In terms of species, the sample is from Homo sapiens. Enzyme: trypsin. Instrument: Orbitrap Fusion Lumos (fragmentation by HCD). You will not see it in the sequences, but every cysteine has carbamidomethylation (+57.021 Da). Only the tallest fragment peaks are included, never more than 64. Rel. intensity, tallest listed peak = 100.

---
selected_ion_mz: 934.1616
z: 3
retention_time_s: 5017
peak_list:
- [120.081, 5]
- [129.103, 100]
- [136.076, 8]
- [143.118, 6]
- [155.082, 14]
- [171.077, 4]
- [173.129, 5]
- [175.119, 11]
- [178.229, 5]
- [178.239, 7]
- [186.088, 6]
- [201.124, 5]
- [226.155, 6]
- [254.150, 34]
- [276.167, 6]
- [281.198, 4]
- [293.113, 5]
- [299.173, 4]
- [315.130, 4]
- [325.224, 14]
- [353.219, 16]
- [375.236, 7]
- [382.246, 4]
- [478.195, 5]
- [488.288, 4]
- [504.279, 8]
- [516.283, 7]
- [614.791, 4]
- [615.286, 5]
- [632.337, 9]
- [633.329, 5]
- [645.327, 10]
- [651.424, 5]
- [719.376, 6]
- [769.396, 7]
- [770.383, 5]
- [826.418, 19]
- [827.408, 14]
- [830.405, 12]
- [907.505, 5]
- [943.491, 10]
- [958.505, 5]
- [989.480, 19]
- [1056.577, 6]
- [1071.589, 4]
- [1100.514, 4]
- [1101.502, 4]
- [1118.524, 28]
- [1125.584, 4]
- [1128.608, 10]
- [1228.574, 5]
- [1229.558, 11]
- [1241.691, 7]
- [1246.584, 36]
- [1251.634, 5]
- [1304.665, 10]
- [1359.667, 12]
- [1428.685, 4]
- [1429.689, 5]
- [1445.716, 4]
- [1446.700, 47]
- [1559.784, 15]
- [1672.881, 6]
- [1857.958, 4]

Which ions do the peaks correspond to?
175.119 = y1 | 276.167 = y2 | 375.236 = y3 | 504.279 = y4 | 632.337 = y5 | 769.396 = y6 | 826.418 = y7 | 989.480 = y8 | 1118.524 = y9 | 1246.584 = y10 | 1359.667 = y11 | 1446.700 = y12 | 1559.784 = y13 | 1672.881 = y14 | 1857.958 = y16 | 1251.634 = y22²⁺ | 651.424 = b7 | 1128.608 = b11 | 1241.691 = b12 | 1100.514 = y9-H2O | 1101.502 = y9-NH3 | 1228.574 = y10-H2O | 1229.558 = y10-NH3 | 614.791 = y10-H2O²⁺ | 615.286 = y10-NH3²⁺ | 1428.685 = y12-H2O | 281.198 = b3-H2O | 1304.665 = b24-H2O²⁺ | 143.118 = a2 | 155.082 = PG internal | 173.129 = IS-CO internal | 186.088 = GQ internal | 201.124 = IS internal | 226.155 = KP internal | 254.150 = PGV internal | 293.113 = YE internal | 299.173 = GQL internal | 315.130 = EGQ internal | 353.219 = PGVV internal | 382.246 = KPGV internal | 478.195 = YEGQ internal | 516.283 = PGVVY internal | 645.327 = PGVVYE internal | 136.076 = Y immonium | 1429.689 = y12-H2O M+1

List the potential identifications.
1) GLKPGVVYEGQLISIQQ[Deamidated]YGHQEVTR: secure, 98%

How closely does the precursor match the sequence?
From the calculated m/z, 934.1591, an error of +2.7 ppm follows.